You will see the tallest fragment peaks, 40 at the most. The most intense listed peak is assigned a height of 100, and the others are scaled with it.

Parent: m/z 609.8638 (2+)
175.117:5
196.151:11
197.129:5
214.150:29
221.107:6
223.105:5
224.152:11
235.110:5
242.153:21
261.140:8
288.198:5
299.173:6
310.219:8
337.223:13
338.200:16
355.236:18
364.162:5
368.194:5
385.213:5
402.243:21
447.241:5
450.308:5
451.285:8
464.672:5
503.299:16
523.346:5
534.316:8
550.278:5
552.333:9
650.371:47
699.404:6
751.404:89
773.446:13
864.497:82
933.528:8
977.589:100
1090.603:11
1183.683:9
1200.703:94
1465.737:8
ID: QIILTFTNLR [0.99]
PTMs: none
Chemical formula: C56H95N15O15
Source protein: Cubilin (Cubn, Q9JLB4)
Location: 2489-2498
Taxon: Mus musculus
Measured neutral mass: 1217.713 Da
Peak assignments: 977.589 [y8] | 751.404 [y6] | 864.497 [y7] | 650.371 [y5] | 242.153 [b2] | 402.243 [y3] | 355.236 [b3] | 503.299 [y4] | 337.223 [b3-H2O] | 552.333 [b5-NH3] | 451.285 [b4-NH3] | 699.404 [b6-NH3] | 450.308 [b4-H2O] | 175.117 [y1] | 288.198 [y2] | 385.213 [y3-NH3]

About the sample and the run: The analysed material came from Mus musculus. The study asks how dysbiosis (altered gut flora, for example after antibiotic treatment) changes protein levels in mouse liver and kidney, focusing on drug-metabolizing enzymes and transporters relevant to pharmacokinetics. The enzyme used for digestion was trypsin. The measurements were made on TripleTOF 5600.